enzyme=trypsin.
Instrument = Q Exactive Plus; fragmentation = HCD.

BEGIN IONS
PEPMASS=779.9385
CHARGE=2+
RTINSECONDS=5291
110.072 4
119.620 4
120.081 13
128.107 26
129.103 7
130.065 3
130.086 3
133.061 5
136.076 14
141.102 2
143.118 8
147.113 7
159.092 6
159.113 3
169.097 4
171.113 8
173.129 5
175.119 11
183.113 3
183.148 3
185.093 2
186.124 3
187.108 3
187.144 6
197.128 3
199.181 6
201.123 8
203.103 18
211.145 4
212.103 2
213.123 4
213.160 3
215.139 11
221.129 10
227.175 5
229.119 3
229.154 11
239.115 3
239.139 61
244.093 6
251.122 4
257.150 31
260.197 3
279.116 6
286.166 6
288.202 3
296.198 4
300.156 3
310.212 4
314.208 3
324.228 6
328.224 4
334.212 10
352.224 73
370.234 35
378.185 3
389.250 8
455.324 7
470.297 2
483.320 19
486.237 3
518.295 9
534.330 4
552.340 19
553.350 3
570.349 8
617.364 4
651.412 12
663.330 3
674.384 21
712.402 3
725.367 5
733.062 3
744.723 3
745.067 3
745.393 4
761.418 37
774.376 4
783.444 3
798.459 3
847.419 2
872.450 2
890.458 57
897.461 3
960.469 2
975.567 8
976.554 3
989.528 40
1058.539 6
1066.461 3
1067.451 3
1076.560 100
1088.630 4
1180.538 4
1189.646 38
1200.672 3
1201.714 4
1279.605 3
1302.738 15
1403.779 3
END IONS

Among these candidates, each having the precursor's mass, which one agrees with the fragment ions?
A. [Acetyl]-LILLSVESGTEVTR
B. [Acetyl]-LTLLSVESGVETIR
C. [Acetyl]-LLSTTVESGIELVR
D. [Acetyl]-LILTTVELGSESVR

[Acetyl]-LTLLSVESGVETIR, option B.

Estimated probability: 85%
Fragment annotation:
ion	m/z
y_10	1076.560
b_3-18	352.224
b_2-18	239.139
y_8	890.458
y_9	989.528
y_11	1189.646
y_7	761.418
b_3	370.234
b_2	257.150
a_1	128.107
y_6	674.384
b_5-18	552.340
b_4	483.320
y_12	1302.738
b_6-18	651.412
a_2	229.154
int(TL)	215.139
y_1	175.119
y_4	518.295
int(LS)	201.123
b_5	570.349
y_3	389.250
a_4	455.324
int(LL-28)	199.181
int(TL-28)	187.144
y_10-18	1058.539
int(LL)	227.175
int(LS-28)	173.129
int(TLL-18)	310.212
y_5	617.364
int(SV-18)	169.097
int(TLL)	328.224
int(LLS-18)	296.198
int(VE)	229.119
int(TL-18)	197.128
int(SV)	187.108
y_13	1403.779
b_7	798.459
int(LLS)	314.208
int(LS-18)	183.113
y_2	288.202
int(SV-28)	159.113
y_8-18	872.450